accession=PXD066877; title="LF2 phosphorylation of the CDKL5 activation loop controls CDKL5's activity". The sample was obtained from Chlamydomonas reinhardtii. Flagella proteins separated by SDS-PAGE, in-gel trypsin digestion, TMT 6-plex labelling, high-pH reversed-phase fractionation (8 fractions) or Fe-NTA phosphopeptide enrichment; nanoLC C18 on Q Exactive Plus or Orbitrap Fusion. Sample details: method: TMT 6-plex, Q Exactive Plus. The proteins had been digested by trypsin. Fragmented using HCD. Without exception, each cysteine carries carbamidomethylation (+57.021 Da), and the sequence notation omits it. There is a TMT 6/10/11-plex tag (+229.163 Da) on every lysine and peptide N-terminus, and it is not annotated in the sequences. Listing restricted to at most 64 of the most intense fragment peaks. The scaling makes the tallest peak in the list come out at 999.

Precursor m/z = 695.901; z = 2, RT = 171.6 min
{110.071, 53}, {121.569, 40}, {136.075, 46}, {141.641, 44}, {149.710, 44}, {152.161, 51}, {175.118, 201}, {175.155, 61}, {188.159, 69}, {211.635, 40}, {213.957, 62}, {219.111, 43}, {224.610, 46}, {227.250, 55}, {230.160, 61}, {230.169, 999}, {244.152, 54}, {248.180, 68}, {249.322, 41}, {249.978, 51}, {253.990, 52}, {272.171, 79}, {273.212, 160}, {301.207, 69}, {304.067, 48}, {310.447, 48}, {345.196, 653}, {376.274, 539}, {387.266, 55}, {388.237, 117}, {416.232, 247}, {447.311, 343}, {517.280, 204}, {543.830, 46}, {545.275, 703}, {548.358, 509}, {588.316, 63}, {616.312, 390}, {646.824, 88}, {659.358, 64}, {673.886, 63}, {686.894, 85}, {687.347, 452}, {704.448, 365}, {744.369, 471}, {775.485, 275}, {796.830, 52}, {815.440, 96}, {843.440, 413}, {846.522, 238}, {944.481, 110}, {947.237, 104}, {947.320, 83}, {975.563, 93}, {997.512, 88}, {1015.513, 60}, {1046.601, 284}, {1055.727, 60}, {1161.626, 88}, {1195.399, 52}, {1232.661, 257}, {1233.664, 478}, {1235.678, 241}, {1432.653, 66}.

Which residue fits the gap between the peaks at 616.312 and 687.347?
The gap equals 71.035 and corresponds to alanine (A), which has a residue mass of 71.037.

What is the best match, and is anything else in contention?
{"DAEAAGVTAK": 0.99}

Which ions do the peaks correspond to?
376.274 → y(1)+
447.311 → y(2)+
548.358 → y(3)+
704.448 → y(5)+
775.485 → y(6)+
846.522 → y(7)+
975.563 → y(8)+
1046.601 → y(9)+
345.196 → b(1)+
416.232 → b(2)+
545.275 → b(3)+
616.312 → b(4)+
687.347 → b(5)+
744.369 → b(6)+
843.440 → b(7)+
944.481 → b(8)+
1015.513 → b(9)+
997.512 → b(9)-H2O+
388.237 → a(2)+
517.280 → a(3)+
588.316 → a(4)+
659.358 → a(5)+
815.440 → a(7)+
686.894 → parent-H2O++
230.169 → whole tag

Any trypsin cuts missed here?
Missed sites: 0.

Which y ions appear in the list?
y1, y2, y3, y5, y6, y7, y8 and y9.